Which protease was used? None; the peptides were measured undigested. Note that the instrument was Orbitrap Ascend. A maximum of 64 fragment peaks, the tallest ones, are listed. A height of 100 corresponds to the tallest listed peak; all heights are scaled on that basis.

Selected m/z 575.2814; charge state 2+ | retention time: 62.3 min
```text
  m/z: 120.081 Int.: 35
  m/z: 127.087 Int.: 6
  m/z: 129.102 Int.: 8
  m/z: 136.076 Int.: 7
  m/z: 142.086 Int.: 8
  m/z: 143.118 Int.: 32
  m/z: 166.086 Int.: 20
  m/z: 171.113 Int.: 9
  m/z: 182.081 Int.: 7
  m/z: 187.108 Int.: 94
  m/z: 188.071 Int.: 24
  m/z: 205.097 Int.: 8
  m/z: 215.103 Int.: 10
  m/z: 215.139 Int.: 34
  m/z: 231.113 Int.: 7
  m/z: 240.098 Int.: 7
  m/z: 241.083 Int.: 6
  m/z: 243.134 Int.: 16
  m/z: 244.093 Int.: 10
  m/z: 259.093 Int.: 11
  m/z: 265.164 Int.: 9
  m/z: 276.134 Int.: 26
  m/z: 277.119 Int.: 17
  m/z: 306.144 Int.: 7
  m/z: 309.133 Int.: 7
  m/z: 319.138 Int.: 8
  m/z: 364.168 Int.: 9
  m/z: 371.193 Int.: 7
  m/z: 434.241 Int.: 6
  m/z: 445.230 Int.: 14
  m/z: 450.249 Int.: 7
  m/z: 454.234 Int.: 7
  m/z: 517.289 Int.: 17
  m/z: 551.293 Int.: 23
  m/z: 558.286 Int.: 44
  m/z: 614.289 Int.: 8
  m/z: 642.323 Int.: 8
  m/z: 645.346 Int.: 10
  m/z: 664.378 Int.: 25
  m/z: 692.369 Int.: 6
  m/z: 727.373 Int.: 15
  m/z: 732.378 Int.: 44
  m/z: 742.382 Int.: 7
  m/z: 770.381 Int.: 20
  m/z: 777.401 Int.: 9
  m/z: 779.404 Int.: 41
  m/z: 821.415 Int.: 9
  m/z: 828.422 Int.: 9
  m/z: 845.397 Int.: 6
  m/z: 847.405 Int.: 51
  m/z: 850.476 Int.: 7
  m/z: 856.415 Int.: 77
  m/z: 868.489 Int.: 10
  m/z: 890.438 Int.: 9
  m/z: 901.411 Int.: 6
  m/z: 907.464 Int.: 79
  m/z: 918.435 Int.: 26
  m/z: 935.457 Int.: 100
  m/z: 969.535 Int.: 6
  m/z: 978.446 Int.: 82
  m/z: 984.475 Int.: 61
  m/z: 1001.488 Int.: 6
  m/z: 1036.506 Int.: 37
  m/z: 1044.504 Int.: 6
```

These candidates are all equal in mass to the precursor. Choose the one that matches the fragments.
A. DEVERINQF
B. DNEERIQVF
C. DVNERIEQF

The peptide is DVNERIEQF (C).

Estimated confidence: very high, 99%
Assignments: 120.081 -> F immonium; 166.086 -> y1; 187.108 -> a2; 215.103 -> b2; 276.134 -> y2-H2O; 277.119 -> y2-NH3; 614.289 -> b5; 692.369 -> y5; 727.373 -> b6; 821.415 -> y6; 828.422 -> a7; 856.415 -> b7; 918.435 -> y7-NH3; 935.457 -> y7; 984.475 -> b8
Probable co-eluting peptide: IEQDLTQRF, charge 2, m/z 575.30; its peaks: 243.134 -> b2; 371.193 -> b3; 450.249 -> y3; 551.293 -> y4; 664.378 -> y5; 779.404 -> y6; 907.464 -> y7; 1036.506 -> y8